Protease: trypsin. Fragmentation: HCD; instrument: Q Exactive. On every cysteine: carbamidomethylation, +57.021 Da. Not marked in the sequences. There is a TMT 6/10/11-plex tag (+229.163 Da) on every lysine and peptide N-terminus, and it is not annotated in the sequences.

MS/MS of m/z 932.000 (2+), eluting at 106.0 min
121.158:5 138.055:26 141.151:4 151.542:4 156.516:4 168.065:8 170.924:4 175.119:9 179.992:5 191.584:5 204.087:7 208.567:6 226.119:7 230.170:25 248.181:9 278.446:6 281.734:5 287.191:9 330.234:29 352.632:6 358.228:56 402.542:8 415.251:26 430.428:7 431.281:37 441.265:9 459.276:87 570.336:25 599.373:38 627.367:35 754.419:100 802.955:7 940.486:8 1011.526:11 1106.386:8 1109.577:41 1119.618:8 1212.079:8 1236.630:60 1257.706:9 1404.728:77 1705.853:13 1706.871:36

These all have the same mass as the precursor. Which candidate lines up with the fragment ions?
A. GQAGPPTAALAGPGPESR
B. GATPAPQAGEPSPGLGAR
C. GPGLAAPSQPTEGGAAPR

B = GATPAPQAGEPSPGLGAR.

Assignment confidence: 0.99
Peaks accounted for:
| m/z | ion |
|---|---|
| 175.119 | y1 |
| 226.119 | int. PQ |
| 230.170 | whole tag |
| 287.191 | b1 |
| 330.234 | a2 |
| 358.228 | b2 |
| 431.281 | a3 |
| 441.265 | b3-H2O |
| 459.276 | b3 |
| 570.336 | y6 |
| 599.373 | a5 |
| 627.367 | b5 |
| 754.419 | y8 |
| 940.486 | y10 |
| 1011.526 | y11 |
| 1109.577 | b10 |
| 1236.630 | y13 |
| 1404.728 | y15 |